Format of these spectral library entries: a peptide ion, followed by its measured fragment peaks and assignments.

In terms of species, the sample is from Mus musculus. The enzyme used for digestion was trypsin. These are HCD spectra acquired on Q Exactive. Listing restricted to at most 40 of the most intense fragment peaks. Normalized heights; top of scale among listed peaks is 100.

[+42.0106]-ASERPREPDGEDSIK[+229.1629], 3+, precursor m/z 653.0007
Masse 102.056 Int. 16 = imm E,
Masse 114.055 Int. 14 = b1,
Masse 158.118 Int. 94,
Masse 172.134 Int. 11,
Masse 175.119 Int. 12,
Masse 184.133 Int. 19,
Masse 186.076 Int. 49,
Masse 188.128 Int. 38,
Masse 200.128 Int. 12,
Masse 202.144 Int. 13,
Masse 213.087 Int. 15 = int. PD,
Masse 217.082 Int. 17 = int. SE,
Masse 230.170 Int. 55 = intact tag,
Masse 317.172 Int. 15,
Masse 329.171 Int. 27,
Masse 338.183 Int. 15,
Masse 355.071 Int. 25,
Masse 356.157 Int. 11,
Masse 370.196 Int. 26 = b6^2,
Masse 373.198 Int. 22,
Masse 375.249 Int. 16,
Masse 376.196 Int. 12,
Masse 376.276 Int. 100 = y1,
Masse 420.721 Int. 34,
Masse 434.718 Int. 14 = b7^2,
Masse 486.231 Int. 25 = b4,
Masse 489.361 Int. 25 = y2,
Masse 504.765 Int. 33,
Masse 540.758 Int. 88 = b9^2,
Masse 576.392 Int. 69 = y3,
Masse 595.284 Int. 14 = int. PREPD,
Masse 614.332 Int. 14,
Masse 633.791 Int. 13 = b11^2,
Masse 691.303 Int. 47 = b12^2,
Masse 691.419 Int. 21 = y4,
Masse 736.384 Int. 18 = y11^2,
Masse 823.405 Int. 11,
Masse 851.402 Int. 25 = b7-17,
Masse 877.483 Int. 30 = y6,
Masse 901.436 Int. 17
Confidence in the match: confident, 99%

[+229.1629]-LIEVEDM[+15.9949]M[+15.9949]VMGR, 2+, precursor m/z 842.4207
Masse 112.087 Int. 6 = imm R-17,
Masse 158.093 Int. 13 = y1-17,
Masse 175.119 Int. 17 = y1,
Masse 176.160 Int. 5,
Masse 186.153 Int. 6,
Masse 188.160 Int. 8,
Masse 215.114 Int. 7 = y2-17,
Masse 230.170 Int. 100 = intact tag,
Masse 232.141 Int. 6 = y2,
Masse 286.151 Int. 9,
Masse 315.260 Int. 35 = a1,
Masse 343.254 Int. 66 = b1,
Masse 346.154 Int. 9 = y3-17,
Masse 363.181 Int. 6 = y3,
Masse 385.220 Int. 5,
Masse 428.344 Int. 11 = a2,
Masse 456.339 Int. 24 = b2,
Masse 462.250 Int. 8 = y4,
Masse 557.386 Int. 6 = a3,
Masse 585.381 Int. 43 = b3,
Masse 628.324 Int. 60,
Masse 656.454 Int. 6 = a4,
Masse 684.449 Int. 22 = b4,
Masse 692.321 Int. 8 = y6-64,
Masse 743.350 Int. 7,
Masse 765.413 Int. 7,
Masse 778.421 Int. 87,
Masse 810.420 Int. 12 = prec-64^2,
Masse 813.492 Int. 14 = b5,
Masse 872.393 Int. 6,
Masse 928.519 Int. 34 = b6,
Masse 971.462 Int. 11,
Masse 1011.557 Int. 6 = b7-64,
Masse 1094.593 Int. 6,
Masse 1100.505 Int. 10,
Masse 1213.588 Int. 14,
Masse 1326.681 Int. 5,
Masse 1398.709 Int. 9,
Masse 1399.715 Int. 10,
Masse 1400.718 Int. 14
Confidence in the match: confident, 99%

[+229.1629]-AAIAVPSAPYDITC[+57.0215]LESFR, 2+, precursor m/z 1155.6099
Masse 110.072 Int. 10,
Masse 120.081 Int. 5 = imm F,
Masse 158.093 Int. 2 = y1-17,
Masse 167.082 Int. 2,
Masse 172.072 Int. 3,
Masse 173.150 Int. 2,
Masse 175.119 Int. 7 = y1,
Masse 186.153 Int. 3,
Masse 188.160 Int. 4,
Masse 223.155 Int. 2,
Masse 230.171 Int. 46 = intact tag,
Masse 233.129 Int. 2,
Masse 273.213 Int. 18 = a1,
Masse 301.208 Int. 46 = b1,
Masse 319.140 Int. 2,
Masse 343.254 Int. 2,
Masse 344.250 Int. 19 = a2,
Masse 372.245 Int. 80 = b2,
Masse 376.151 Int. 7 = int. PYD,
Masse 376.276 Int. 3,
Masse 409.220 Int. 6 = y3,
Masse 430.287 Int. 2,
Masse 447.313 Int. 2,
Masse 457.334 Int. 15 = a3,
Masse 467.250 Int. 3,
Masse 484.350 Int. 3,
Masse 485.329 Int. 73 = b3,
Masse 528.371 Int. 5 = a4,
Masse 555.362 Int. 3,
Masse 556.366 Int. 100 = b4,
Masse 627.439 Int. 7 = a5,
Masse 655.435 Int. 26 = b5,
Masse 820.406 Int. 2,
Masse 933.499 Int. 2,
Masse 1025.509 Int. 10 = y8,
Masse 1400.654 Int. 2 = y11,
Masse 1401.661 Int. 3 = y11 M+1,
Masse 1655.775 Int. 6 = y14,
Masse 1656.778 Int. 9 = y14 M+1,
Masse 1658.767 Int. 2
Confidence in the match: confident, 99%

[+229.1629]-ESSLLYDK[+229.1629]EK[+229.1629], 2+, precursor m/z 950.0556
Masse 105.618 Int. 6,
Masse 156.123 Int. 6,
Masse 158.136 Int. 10,
Masse 173.150 Int. 7,
Masse 176.160 Int. 11,
Masse 186.153 Int. 7,
Masse 188.160 Int. 11,
Masse 230.170 Int. 100 = intact tag,
Masse 331.218 Int. 19 = a1,
Masse 359.213 Int. 30 = b1,
Masse 376.276 Int. 39 = y1,
Masse 418.249 Int. 6 = a2,
Masse 431.792 Int. 33,
Masse 446.245 Int. 23 = b2,
Masse 487.308 Int. 7 = y2-18,
Masse 505.282 Int. 10 = a3,
Masse 505.319 Int. 14 = y2,
Masse 515.267 Int. 9 = b3-18,
Masse 533.277 Int. 37 = b3,
Masse 570.837 Int. 7 = y5^2,
Masse 618.365 Int. 15 = a4,
Masse 628.349 Int. 7 = b4-18,
Masse 646.360 Int. 36 = b4,
Masse 705.448 Int. 9,
Masse 759.444 Int. 28 = b5,
Masse 770.953 Int. 8 = y9^2,
Masse 845.518 Int. 19,
Masse 862.575 Int. 61 = y3,
Masse 871.493 Int. 16,
Masse 872.997 Int. 11,
Masse 922.507 Int. 9 = b6,
Masse 941.048 Int. 11 = prec-18^2,
Masse 977.602 Int. 16 = y4,
Masse 1037.535 Int. 30 = b7,
Masse 1140.669 Int. 15 = y5,
Masse 1253.744 Int. 10 = y6,
Masse 1540.891 Int. 9 = y9,
Masse 1541.878 Int. 10,
Masse 1741.985 Int. 18,
Masse 1743.983 Int. 25
Confidence in the match: confident, 99%

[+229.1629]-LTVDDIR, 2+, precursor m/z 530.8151
Masse 112.087 Int. 2 = imm R-17,
Masse 115.087 Int. 2,
Masse 116.071 Int. 3,
Masse 156.113 Int. 9,
Masse 157.109 Int. 2 = y1-18,
Masse 158.093 Int. 7 = y1-17,
Masse 173.129 Int. 1 = int. TV-28,
Masse 173.150 Int. 1,
Masse 175.119 Int. 38 = y1,
Masse 175.157 Int. 1,
Masse 176.160 Int. 1,
Masse 186.153 Int. 1,
Masse 188.160 Int. 3,
Masse 201.124 Int. 3 = int. TV,
Masse 228.171 Int. 1,
Masse 229.155 Int. 2,
Masse 230.170 Int. 24 = intact tag,
Masse 253.166 Int. 3,
Masse 270.193 Int. 2 = y2-18,
Masse 271.177 Int. 10 = y2-17,
Masse 288.203 Int. 100 = y2,
Masse 315.260 Int. 8 = a1,
Masse 343.255 Int. 13 = b1,
Masse 400.276 Int. 3,
Masse 403.230 Int. 4 = y3,
Masse 416.307 Int. 1 = a2,
Masse 426.292 Int. 2 = b2-18,
Masse 444.302 Int. 9 = b2,
Masse 515.376 Int. 2 = a3,
Masse 525.361 Int. 2 = b3-18,
Masse 543.371 Int. 3 = b3,
Masse 658.398 Int. 12 = b4,
Masse 701.441 Int. 3,
Masse 718.373 Int. 1 = y6,
Masse 773.425 Int. 24 = b5,
Masse 903.492 Int. 3,
Masse 905.503 Int. 2
Confidence in the match: confident, 99%

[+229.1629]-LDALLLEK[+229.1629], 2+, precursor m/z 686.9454
Masse 110.072 Int. 2,
Masse 120.081 Int. 7,
Masse 136.076 Int. 3,
Masse 173.150 Int. 3,
Masse 175.156 Int. 3,
Masse 176.160 Int. 5,
Masse 186.153 Int. 5,
Masse 188.160 Int. 9,
Masse 230.170 Int. 100 = intact tag,
Masse 248.181 Int. 2,
Masse 300.156 Int. 5 = int. DAL,
Masse 313.243 Int. 2,
Masse 315.260 Int. 15 = a1,
Masse 343.254 Int. 21 = b1,
Masse 360.281 Int. 3,
Masse 376.276 Int. 44 = y1,
Masse 386.296 Int. 3,
Masse 413.239 Int. 2 = int. DALL,
Masse 436.784 Int. 2,
Masse 457.279 Int. 2,
Masse 458.282 Int. 69 = b2,
Masse 487.309 Int. 3 = y2-18,
Masse 501.323 Int. 5 = a3,
Masse 505.319 Int. 21 = y2,
Masse 529.319 Int. 35 = b3,
Masse 614.408 Int. 9 = a4,
Masse 618.403 Int. 22 = y3,
Masse 641.418 Int. 2,
Masse 642.403 Int. 37 = b4,
Masse 727.492 Int. 4 = a5,
Masse 731.486 Int. 17 = y4,
Masse 755.487 Int. 28 = b5,
Masse 844.572 Int. 7 = y5,
Masse 868.570 Int. 12 = b6,
Masse 915.608 Int. 15 = y6,
Masse 997.615 Int. 8 = b7,
Masse 1030.636 Int. 7 = y7,
Masse 1143.719 Int. 3,
Masse 1214.754 Int. 4,
Masse 1215.757 Int. 12
Confidence in the match: confident, 99%